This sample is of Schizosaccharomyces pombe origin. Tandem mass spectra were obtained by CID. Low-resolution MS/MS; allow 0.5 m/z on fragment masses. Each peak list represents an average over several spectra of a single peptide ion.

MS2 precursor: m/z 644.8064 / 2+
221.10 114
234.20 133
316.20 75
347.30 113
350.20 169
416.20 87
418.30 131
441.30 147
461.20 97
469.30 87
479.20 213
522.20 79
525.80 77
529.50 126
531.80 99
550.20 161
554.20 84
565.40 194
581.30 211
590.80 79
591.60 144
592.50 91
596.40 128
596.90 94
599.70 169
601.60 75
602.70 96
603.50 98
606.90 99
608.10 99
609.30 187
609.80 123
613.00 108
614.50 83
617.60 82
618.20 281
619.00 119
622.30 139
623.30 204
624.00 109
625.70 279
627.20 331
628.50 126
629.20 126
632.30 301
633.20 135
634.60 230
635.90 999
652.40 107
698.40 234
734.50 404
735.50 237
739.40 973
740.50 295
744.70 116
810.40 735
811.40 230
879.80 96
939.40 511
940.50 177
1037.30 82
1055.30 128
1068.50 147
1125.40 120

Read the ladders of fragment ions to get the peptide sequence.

The 2+ precursor ion, m/z 644.8064, has neutral mass 1287.598 Da.

y ladder as read from the C-terminus, with water plus a proton (19.018) as the base:
y2 234.20: +215.18 = a mass that would fit K/Q + S, or N + T
y3 347.30: +113.10 = L/I
y4 418.30: +71.00 = A
y5 565.40: +147.10 = F
y6 652.40: +87.00 = S
y7 739.40: +87.00 = S
y8 810.40: +71.00 = A
y9 939.40: +129.00 = E
y10 1068.50: +129.10 = E
y11 1125.40: +56.90 = G
Step from the final y ion to the whole peptide (MH+): 163.21 = Y

b ladder, starting at 1.007 for a proton, read from the N-terminus:
b2 221.10: +220.09 = a mass that would fit G + Y
b3 350.20: +129.10 = E
b4 479.20: +129.00 = E
b5 550.20: +71.00 = A

These steps get as far as YGEEASSFAL{215.18}, leaving the gaps open. L stands for leucine or isoleucine, which have the same mass.

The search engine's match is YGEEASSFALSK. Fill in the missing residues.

The gap of 215.18 is SK, calculated 215.127.
The whole peptide comes to 1287.598 Da, against 1287.598 measured.

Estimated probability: 99%
Fragment assignments: 234.20 [y2]; 347.30 [y3]; 418.30 [y4]; 565.40 [y5]; 652.40 [y6]; 739.40 [y7]; 810.40 [y8]; 939.40 [y9]; 1068.50 [y10]; 1125.40 [y11]; 221.10 [b2]; 350.20 [b3]; 479.20 [b4]; 550.20 [b5]; 525.80 [y10-H2O^2]; 461.20 [b4-H2O]; 522.20 [a5]; 635.90 [parent-H2O^2]; 740.50 [y7+i]; 811.40 [y8+i]; 940.50 [y9+i]